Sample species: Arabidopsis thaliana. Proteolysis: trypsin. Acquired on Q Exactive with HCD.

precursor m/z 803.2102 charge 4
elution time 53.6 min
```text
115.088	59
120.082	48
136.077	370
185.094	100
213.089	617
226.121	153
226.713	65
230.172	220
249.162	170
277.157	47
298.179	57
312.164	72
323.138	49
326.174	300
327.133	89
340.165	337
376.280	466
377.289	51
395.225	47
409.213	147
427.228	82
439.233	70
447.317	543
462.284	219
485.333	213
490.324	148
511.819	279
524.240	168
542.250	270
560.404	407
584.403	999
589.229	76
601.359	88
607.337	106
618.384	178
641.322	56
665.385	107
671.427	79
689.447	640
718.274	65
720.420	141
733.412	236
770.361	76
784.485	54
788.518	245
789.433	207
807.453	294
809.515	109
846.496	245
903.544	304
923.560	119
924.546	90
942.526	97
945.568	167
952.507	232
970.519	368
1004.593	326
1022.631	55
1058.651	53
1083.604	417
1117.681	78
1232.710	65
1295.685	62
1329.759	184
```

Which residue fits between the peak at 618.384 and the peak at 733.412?
The peaks are 115.028 apart, matching aspartate (D) with residue mass 115.027.

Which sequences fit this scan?
(tmt)-LAAVPQNVVVLTPDNFDEIVLDQNK(tmt)
Confidence: confident, 99%

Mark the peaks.
376.280,y1
490.324,y2
618.384,y3
733.412,y4
846.496,y5
945.568,y6
1058.651,y7
485.333,b3
584.403,b4
809.515,b6
923.560,b7
1022.631,b8
601.359,y3-17
327.133,PDN internal
340.165,PQN internal
427.228,LTPD internal
439.233,VPQN internal
589.229,PDNFD internal
718.274,PDNFDE internal
120.082,imm. F
230.172,cleaved tag
377.289,y1+i

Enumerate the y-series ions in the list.
y1, y2, y3, y4, y5, y6 and y7.

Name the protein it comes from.
Protein disulfide-isomerase like 2-1 (PDIL2-1, O22263), residues 136 to 160 (not unique: other genes encoding it, 3).